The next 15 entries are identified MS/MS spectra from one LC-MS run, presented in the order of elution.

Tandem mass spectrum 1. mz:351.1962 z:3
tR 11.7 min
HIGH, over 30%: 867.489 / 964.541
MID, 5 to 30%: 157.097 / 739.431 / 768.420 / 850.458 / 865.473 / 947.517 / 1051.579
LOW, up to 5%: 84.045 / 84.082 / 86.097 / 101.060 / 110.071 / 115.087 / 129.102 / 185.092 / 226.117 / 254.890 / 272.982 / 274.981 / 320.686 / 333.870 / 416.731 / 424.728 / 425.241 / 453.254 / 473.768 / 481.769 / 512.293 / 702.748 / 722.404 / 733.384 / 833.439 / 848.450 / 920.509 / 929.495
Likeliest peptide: SPQARHRTV
Probability: 99%
Peak identities: 84.045 [immonium Q-NH3]; 110.071 [immonium H]; 157.097 [a(2)]; 185.092 [b(2)]; 226.117 [int. PQ]; 425.241 [y(7)-H2O^2]; 453.254 [int. PQAR]; 473.768 [y(8)-H2O^2]; 512.293 [y(4)]; 722.404 [y(6)-NH3]; 739.431 [y(6)]; 850.458 [y(7)-NH3]; 867.489 [y(7)]; 947.517 [y(8)-NH3]; 964.541 [y(8)]; 1051.579 [precursor]

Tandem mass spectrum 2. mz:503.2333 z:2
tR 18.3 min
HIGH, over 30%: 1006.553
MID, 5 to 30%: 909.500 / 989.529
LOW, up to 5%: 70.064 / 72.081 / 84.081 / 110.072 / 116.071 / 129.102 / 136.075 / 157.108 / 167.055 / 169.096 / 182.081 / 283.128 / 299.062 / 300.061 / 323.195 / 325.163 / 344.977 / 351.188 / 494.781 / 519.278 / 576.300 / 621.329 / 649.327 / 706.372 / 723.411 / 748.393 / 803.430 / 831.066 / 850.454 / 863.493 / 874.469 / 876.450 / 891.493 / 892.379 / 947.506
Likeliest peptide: RGHPAGM[Oxidation]TY
Probability: 90%
Peak identities: 70.064 [immonium P]; 110.072 [immonium H]; 136.075 [immonium Y]; 182.081 [y(1)]; 283.128 [y(2)]; 323.195 [a(3)]; 351.188 [b(3)]; 519.278 [b(5)]; 576.300 [b(6)]

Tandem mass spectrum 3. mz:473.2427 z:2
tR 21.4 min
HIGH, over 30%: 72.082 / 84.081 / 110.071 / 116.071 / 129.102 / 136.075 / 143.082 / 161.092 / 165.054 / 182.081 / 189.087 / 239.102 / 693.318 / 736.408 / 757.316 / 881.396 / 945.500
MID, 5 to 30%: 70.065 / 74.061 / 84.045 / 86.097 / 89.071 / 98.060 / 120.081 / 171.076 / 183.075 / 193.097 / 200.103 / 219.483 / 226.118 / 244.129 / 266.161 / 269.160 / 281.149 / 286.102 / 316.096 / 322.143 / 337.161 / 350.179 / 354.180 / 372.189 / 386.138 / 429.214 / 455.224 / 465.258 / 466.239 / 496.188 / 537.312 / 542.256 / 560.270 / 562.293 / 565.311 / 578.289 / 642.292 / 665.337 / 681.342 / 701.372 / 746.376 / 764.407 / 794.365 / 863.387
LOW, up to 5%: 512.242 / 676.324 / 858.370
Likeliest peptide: AQHKAEVY
Probability: 99%
Peak identities: 72.082 [immonium V]; 84.045 [immonium E-H2O]; 84.081 [immonium K-NH3]; 110.071 [immonium H]; 136.075 [immonium Y]; 182.081 [y(1)]; 183.075 [b(2)-NH3]; 200.103 [b(2)]; 281.149 [y(2)]; 337.161 [b(3)]; 429.214 [y(7)-NH3^2]; 465.258 [b(4)]; 466.239 [int. HKAE]; 665.337 [b(6)]; 736.408 [a(7)]; 746.376 [y(6)]; 764.407 [b(7)]
Apparently also in the isolation window: STDKQM[Oxidation]GY (2+, m/z 473.20): 189.087 [b(2)]; 239.102 [y(2)]; 386.138 [y(3)]; 560.270 [b(5)]; 642.292 [y(5)]; 757.316 [y(6)]; 858.370 [y(7)]

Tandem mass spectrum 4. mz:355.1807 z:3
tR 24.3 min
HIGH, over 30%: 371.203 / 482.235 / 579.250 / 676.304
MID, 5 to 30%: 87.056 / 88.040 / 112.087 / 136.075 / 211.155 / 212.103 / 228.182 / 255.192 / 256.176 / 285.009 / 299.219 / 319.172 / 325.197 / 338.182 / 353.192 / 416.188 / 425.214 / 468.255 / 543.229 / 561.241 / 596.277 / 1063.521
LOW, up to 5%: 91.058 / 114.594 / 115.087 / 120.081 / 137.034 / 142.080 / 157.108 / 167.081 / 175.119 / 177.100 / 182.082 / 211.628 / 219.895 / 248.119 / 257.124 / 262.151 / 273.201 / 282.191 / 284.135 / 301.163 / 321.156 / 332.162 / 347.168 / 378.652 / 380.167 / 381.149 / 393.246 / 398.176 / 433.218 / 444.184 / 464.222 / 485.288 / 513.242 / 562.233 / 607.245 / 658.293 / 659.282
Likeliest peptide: RVDPNGSRY
Probability: 99%
Peak identities: 87.056 [immonium N]; 88.040 [immonium D]; 112.087 [immonium R-NH3]; 120.081 [b(2)-NH3^2]; 136.075 [immonium Y]; 177.100 [b(3)-H2O^2]; 182.082 [y(1)]; 212.103 [int. PN]; 228.182 [a(2)]; 256.176 [b(2)]; 301.163 [int. GSR]; 321.156 [y(2)-NH3]; 338.182 [y(2)]; 347.168 [y(6)^2]; 353.192 [b(3)-H2O]; 371.203 [b(3)]; 425.214 [y(3)]; 433.218 [b(8)-NH3^2]; 464.222 [y(4)-H2O]; 468.255 [b(4)]; 482.235 [y(4)]; 579.250 [y(5)-NH3]; 596.277 [y(5)]; 676.304 [y(6)-NH3]; 1063.521 [precursor]

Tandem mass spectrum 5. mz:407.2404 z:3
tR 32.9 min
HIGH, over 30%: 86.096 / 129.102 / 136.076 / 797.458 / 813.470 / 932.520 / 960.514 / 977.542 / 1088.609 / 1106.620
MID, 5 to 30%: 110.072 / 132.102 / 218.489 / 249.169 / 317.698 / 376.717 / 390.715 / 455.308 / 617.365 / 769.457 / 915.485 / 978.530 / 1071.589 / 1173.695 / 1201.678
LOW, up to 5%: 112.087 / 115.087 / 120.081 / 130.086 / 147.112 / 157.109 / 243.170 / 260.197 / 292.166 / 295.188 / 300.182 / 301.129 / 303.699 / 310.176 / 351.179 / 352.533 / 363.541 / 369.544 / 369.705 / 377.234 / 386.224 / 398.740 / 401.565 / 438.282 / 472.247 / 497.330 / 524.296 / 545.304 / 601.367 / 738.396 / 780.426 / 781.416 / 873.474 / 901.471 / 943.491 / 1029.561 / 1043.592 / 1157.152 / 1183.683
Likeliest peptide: RALRHYYKL
Probability: 99%
Peak identities: 86.096 [immonium L/I]; 110.072 [immonium H]; 112.087 [immonium R-NH3]; 132.102 [y(1)]; 136.076 [immonium Y]; 243.170 [y(2)-NH3]; 249.169 [b(4)^2]; 260.197 [y(2)]; 292.166 [int. YK]; 301.129 [int. HY]; 317.698 [b(5)^2]; 390.715 [b(6)-NH3^2]; 401.565 [precursor-NH3^3]; 472.247 [b(7)-NH3^2]; 497.330 [b(4)]; 617.365 [b(5)-NH3]; 769.457 [a(6)]; 780.426 [b(6)-NH3]; 797.458 [b(6)]; 932.520 [a(7)]; 943.491 [b(7)-NH3]; 960.514 [b(7)]; 1071.589 [b(8)-NH3]; 1088.609 [b(8)]

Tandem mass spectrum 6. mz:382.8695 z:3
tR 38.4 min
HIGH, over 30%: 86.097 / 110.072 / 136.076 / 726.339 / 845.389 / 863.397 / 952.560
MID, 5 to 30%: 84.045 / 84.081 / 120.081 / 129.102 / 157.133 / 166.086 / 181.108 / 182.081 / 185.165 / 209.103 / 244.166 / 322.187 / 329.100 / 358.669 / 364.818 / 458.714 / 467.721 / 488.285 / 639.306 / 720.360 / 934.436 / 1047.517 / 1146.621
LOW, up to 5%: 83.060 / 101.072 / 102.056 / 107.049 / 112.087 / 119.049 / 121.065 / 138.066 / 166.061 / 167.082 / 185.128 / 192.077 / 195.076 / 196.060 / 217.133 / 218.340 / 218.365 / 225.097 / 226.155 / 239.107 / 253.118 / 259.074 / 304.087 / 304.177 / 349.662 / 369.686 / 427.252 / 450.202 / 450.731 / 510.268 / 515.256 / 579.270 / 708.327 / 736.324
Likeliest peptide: VLAHSERTSF
Probability: 99%
Peak identities: 84.045 [immonium E-H2O]; 86.097 [immonium L/I]; 102.056 [immonium E]; 110.072 [immonium H]; 112.087 [immonium R-NH3]; 120.081 [immonium F]; 157.133 [int. LA-CO]; 166.086 [y(1)]; 181.108 [int. AH-CO]; 185.128 [int. LA]; 185.165 [a(2)]; 209.103 [int. AH]; 225.097 [int. HS]; 253.118 [y(2)]; 322.187 [int. LAH]; 458.714 [y(8)-H2O^2]; 467.721 [y(8)^2]; 510.268 [y(4)]; 515.256 [y(9)-H2O^2]; 639.306 [y(5)]; 708.327 [y(6)-H2O]; 726.339 [y(6)]; 845.389 [y(7)-H2O]; 863.397 [y(7)]; 934.436 [y(8)]; 1047.517 [y(9)]

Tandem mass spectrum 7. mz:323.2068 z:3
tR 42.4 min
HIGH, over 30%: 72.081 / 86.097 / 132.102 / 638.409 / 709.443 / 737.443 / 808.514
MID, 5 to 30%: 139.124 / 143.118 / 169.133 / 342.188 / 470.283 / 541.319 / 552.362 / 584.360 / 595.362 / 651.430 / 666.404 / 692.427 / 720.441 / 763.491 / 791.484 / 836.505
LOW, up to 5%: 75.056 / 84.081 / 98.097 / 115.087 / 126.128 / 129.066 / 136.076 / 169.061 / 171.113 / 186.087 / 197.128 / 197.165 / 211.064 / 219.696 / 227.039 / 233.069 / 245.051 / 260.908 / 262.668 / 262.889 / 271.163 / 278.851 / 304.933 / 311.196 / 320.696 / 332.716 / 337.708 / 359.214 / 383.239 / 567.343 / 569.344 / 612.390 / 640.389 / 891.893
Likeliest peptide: GQRKPVAVL
Probability: 99%
Peak identities: 72.081 [immonium V]; 84.081 [immonium K-NH3]; 86.097 [immonium L/I]; 132.102 [y(1)]; 143.118 [int. VA-CO]; 169.061 [b(2)-NH3]; 169.133 [int. PV-CO]; 171.113 [int. VA]; 186.087 [b(2)]; 197.128 [int. PV]; 342.188 [b(3)]; 470.283 [b(4)]; 567.343 [b(5)]; 638.409 [a(6)]; 666.404 [b(6)]; 709.443 [a(7)]; 737.443 [b(7)]; 808.514 [a(8)]; 836.505 [b(8)]

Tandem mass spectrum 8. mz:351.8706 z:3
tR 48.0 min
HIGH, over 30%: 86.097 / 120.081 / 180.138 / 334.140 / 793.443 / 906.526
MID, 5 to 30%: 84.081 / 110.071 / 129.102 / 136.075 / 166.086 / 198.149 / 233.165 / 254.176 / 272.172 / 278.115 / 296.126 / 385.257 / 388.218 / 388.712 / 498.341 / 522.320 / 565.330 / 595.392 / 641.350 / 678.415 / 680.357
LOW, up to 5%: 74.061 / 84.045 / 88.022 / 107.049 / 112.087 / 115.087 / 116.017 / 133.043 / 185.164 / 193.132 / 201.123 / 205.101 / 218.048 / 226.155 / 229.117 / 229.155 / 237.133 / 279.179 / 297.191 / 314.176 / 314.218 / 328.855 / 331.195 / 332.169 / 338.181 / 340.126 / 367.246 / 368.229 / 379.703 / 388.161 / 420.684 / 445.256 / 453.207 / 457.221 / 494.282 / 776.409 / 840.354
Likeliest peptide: FIDRHPRL
Probability: 99%
Peak identities: 86.097 [immonium L/I]; 110.071 [immonium H]; 112.087 [immonium R-NH3]; 120.081 [immonium F]; 193.132 [y(3)^2]; 201.123 [int. ID-CO]; 229.117 [int. ID]; 233.165 [a(2)]; 331.195 [y(5)-NH3^2]; 367.246 [y(3)-H2O]; 368.229 [y(3)-NH3]; 385.257 [y(3)]; 388.218 [y(6)-H2O^2]; 388.712 [y(6)-NH3^2]; 445.256 [y(7)-NH3^2]; 522.320 [y(4)]; 678.415 [y(5)]; 776.409 [y(6)-NH3]; 793.443 [y(6)]; 906.526 [y(7)]

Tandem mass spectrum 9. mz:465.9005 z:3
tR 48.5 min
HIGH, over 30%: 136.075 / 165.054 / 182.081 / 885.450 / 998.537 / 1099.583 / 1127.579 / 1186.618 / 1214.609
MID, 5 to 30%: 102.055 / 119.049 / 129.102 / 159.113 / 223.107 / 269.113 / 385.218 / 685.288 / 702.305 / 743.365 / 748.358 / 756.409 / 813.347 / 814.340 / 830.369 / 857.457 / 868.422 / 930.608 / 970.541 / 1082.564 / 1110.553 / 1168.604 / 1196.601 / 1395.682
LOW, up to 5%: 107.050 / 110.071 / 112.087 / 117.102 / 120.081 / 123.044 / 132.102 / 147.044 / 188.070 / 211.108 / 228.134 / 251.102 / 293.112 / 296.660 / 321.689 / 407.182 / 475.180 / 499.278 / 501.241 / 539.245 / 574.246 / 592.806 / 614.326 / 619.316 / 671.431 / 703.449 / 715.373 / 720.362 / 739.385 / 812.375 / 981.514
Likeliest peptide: RIDTRNELESY
Probability: 99%
Peak identities: 102.055 [immonium E]; 112.087 [immonium R-NH3]; 136.075 [immonium Y]; 182.081 [y(1)]; 251.102 [y(2)-H2O]; 269.113 [y(2)]; 321.689 [b(5)^2]; 385.218 [b(3)]; 501.241 [int. TRNE]; 739.385 [b(6)-NH3]; 756.409 [b(6)]; 857.457 [a(7)]; 868.422 [b(7)-NH3]; 885.450 [b(7)]; 970.541 [a(8)]; 981.514 [b(8)-NH3]; 998.537 [b(8)]; 1099.583 [a(9)]; 1110.553 [b(9)-NH3]; 1127.579 [b(9)]; 1186.618 [a(10)]; 1196.601 [b(10)-H2O]; 1214.609 [b(10)]; 1395.682 [precursor]

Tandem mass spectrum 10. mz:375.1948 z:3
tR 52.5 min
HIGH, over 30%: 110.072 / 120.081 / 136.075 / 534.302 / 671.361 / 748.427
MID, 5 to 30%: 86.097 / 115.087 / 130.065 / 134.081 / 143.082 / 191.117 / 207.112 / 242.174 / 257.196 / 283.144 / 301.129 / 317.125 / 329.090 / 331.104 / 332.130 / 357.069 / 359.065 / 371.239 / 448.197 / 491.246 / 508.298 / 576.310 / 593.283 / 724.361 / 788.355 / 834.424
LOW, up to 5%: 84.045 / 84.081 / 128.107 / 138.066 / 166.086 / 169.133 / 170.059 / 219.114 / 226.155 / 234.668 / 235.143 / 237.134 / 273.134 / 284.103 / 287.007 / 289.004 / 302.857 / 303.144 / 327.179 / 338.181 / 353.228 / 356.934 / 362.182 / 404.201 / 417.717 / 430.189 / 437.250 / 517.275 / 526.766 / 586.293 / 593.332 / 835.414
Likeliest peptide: AAFYHPVRY
Probability: 99%
Peak identities: 110.072 [immonium H]; 115.087 [a(2)]; 120.081 [immonium F]; 136.075 [immonium Y]; 143.082 [b(2)]; 191.117 [int. AF-CO]; 219.114 [int. AF]; 273.134 [int. YH-CO]; 301.129 [int. YH]; 338.181 [y(2)]; 353.228 [int. PVR]; 417.717 [y(6)^2]; 437.250 [y(3)]; 448.197 [int. FYH]; 491.246 [y(7)^2]; 517.275 [y(4)-NH3]; 526.766 [y(8)^2]; 534.302 [y(4)]; 671.361 [y(5)]; 834.424 [y(6)]

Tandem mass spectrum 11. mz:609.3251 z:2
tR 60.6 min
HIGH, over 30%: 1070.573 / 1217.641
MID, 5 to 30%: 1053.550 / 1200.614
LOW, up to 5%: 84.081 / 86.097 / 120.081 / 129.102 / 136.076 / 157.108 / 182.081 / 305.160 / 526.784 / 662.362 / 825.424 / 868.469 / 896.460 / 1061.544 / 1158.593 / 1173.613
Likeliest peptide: RYQTLYARF
Probability: 90%
Peak identities: 86.097 [immonium L/I]; 120.081 [immonium F]; 136.076 [immonium Y]; 305.160 [y(2)-NH3]; 526.784 [b(8)^2]; 662.362 [b(5)]; 825.424 [b(6)]; 868.469 [a(7)]; 896.460 [b(7)]; 1061.544 [y(8)]; 1217.641 [precursor]

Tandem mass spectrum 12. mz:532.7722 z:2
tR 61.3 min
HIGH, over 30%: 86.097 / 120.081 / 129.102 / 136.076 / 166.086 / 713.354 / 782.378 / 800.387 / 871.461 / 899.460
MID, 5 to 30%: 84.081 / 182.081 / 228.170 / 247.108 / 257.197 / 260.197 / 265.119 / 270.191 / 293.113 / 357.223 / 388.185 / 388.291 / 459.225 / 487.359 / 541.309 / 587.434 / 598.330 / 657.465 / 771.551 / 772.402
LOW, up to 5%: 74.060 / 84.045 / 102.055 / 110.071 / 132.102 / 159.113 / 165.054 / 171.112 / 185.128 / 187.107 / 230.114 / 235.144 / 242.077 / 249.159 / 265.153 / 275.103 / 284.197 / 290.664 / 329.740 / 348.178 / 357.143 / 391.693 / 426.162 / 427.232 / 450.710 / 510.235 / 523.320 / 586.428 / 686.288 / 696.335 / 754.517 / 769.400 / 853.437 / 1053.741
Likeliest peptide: RLSPSGDSVF
Probability: 99%
Peak identities: 86.097 [immonium L/I]; 120.081 [immonium F]; 159.113 [int. SV-CO]; 166.086 [y(1)]; 187.107 [int. SV]; 265.153 [y(2)]; 270.191 [b(2)]; 290.664 [b(6)-H2O^2]; 348.178 [b(7)-H2O^2]; 357.223 [b(3)]; 391.693 [b(8)-H2O^2]; 541.309 [b(5)]; 598.330 [b(6)]; 696.335 [b(7)-NH3]; 713.354 [b(7)]; 782.378 [b(8)-H2O]; 800.387 [b(8)]; 871.461 [a(9)]; 899.460 [b(9)]
Apparently also in the isolation window: EYIAVVKKL (2+, m/z 531.83): 132.102 [y(1)]; 260.197 [y(2)]; 293.113 [b(2)]; 388.291 [y(3)]; 487.359 [y(4)]; 586.428 [y(5)]; 657.465 [y(6)]

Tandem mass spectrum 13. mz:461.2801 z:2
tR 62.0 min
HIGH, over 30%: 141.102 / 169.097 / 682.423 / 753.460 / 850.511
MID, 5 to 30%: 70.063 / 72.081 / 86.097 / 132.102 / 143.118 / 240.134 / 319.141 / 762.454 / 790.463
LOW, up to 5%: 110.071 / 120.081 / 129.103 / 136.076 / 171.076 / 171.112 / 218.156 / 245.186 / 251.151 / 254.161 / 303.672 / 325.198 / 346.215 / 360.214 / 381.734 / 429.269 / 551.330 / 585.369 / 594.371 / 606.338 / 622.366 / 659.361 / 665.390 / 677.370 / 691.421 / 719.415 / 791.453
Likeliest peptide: APAPRPSLL
Probability: 99%
Peak identities: 70.063 [immonium P]; 86.097 [immonium L/I]; 132.102 [y(1)]; 141.102 [a(2)]; 169.097 [b(2)]; 240.134 [b(3)]; 245.186 [y(2)]; 254.161 [int. PR]; 325.198 [int. APR]; 429.269 [y(4)]; 551.330 [int. PRPSL]; 585.369 [y(5)]; 606.338 [int. PAPRPS]; 659.361 [b(7)-H2O]; 665.390 [y(6)-NH3]; 677.370 [b(7)]; 682.423 [y(6)]; 753.460 [y(7)]; 790.463 [b(8)]; 850.511 [y(8)]

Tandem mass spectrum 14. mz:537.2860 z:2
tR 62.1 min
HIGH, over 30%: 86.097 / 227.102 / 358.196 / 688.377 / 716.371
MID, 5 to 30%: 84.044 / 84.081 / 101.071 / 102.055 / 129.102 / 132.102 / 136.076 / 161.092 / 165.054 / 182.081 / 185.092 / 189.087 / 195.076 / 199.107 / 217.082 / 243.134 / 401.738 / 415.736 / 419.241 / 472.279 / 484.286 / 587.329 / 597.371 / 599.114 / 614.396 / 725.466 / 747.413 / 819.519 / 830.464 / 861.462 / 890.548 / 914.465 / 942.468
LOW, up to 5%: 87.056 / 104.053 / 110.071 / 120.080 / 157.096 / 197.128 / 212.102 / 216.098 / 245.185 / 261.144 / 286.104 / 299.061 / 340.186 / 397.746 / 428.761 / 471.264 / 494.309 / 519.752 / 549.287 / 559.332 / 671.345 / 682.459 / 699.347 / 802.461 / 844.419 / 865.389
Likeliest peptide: RVYPAEPEL
Probability: 99%
Peak identities: 84.044 [immonium E-H2O]; 86.097 [immonium L/I]; 102.055 [immonium E]; 132.102 [y(1)]; 136.076 [immonium Y]; 199.107 [int. EP-CO]; 227.102 [int. EP]; 243.134 [y(2)-H2O]; 261.144 [y(2)]; 340.186 [y(3)-H2O]; 358.196 [y(3)]; 419.241 [b(3)]; 559.332 [a(5)]; 587.329 [b(5)]; 688.377 [a(6)]; 699.347 [b(6)-NH3]; 716.371 [b(6)]; 942.468 [b(8)]

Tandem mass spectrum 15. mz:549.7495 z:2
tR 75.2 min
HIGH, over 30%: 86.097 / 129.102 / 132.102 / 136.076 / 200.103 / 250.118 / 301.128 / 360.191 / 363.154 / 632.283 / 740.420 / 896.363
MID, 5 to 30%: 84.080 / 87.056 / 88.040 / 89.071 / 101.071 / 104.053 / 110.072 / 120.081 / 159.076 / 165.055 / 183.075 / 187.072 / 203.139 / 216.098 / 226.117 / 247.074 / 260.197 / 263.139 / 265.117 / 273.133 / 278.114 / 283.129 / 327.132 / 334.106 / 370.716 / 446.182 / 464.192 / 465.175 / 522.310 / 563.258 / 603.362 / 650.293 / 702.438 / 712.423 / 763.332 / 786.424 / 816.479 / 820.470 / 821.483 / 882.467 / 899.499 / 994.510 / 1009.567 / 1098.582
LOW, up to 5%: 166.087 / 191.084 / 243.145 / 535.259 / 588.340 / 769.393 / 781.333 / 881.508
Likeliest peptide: HYYVSMDAL
Probability: 99%
Peak identities: 86.097 [immonium L/I]; 88.040 [immonium D]; 104.053 [immonium M]; 110.072 [immonium H]; 132.102 [y(1)]; 136.076 [immonium Y]; 159.076 [int. DA-CO]; 187.072 [int. DA]; 203.139 [y(2)]; 247.074 [int. MD]; 263.139 [int. YV]; 273.133 [a(2)]; 301.128 [b(2)]; 327.132 [int. YY]; 334.106 [int. SMD]; 446.182 [b(3)-H2O]; 464.192 [b(3)]; 563.258 [b(4)]; 632.283 [b(5)-H2O]; 650.293 [b(5)]; 781.333 [b(6)]; 896.363 [b(7)]

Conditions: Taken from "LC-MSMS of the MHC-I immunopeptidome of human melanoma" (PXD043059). The sample was sourced from Homo sapiens. Recorded for this sample: extract: MHC class I immunoprecipitated peptides. No protease was used to prepare these peptides. Spectra from orbitrap.